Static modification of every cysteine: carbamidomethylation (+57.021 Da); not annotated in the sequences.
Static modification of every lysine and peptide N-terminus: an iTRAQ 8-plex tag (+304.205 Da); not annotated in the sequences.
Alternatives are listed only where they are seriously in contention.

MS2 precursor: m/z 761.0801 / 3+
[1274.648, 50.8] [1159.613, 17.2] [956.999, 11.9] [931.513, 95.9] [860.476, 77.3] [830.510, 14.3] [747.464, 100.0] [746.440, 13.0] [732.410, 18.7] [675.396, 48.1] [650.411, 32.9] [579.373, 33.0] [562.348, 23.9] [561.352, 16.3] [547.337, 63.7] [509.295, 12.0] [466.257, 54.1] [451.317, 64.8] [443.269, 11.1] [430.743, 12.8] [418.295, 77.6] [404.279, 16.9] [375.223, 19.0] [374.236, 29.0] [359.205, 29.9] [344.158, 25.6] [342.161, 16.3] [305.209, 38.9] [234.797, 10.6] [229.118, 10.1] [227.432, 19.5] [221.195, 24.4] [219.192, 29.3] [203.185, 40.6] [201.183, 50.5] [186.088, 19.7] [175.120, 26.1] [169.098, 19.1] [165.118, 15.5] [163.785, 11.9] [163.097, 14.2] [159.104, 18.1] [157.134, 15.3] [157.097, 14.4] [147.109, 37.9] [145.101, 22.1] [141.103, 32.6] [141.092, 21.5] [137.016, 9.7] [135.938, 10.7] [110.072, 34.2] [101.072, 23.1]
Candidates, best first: {"LEQGQAIDDLM(ox)PAQK": 0.99}
Mods: oxidation on M11 | Formula: C84[13C]14H165N25[15N]2O32S | Monoisotopic mass: 2280.2245 Da | Matched intensity: 56% | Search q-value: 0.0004 | Organism: Capra hircus | Measured neutral mass: 2280.218 Da | Residues the ladder does not order: I7-D8, L10-M11
Ions assigned: 451.32 y(1), 579.37 y(2), 650.41 y(3), 747.46 y(4), 374.24 y(4)++, 418.30 b(1), 547.34 b(2), 675.40 b(3), 732.41 b(4), 860.48 b(5), 931.51 b(6), 1159.61 b(8), 1274.65 b(9), 562.35 y(2)-NH3, 141.10 internal PA-CO, 169.10 internal PA, 186.09 internal QG, 229.12 internal ID, 101.07 immonium Q, 305.21 cleaved tag

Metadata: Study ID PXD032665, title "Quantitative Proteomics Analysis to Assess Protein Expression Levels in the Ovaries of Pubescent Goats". Organism: Capra hircus. Proteolysis: trypsin. Mass spectrometer: Q Exactive HF.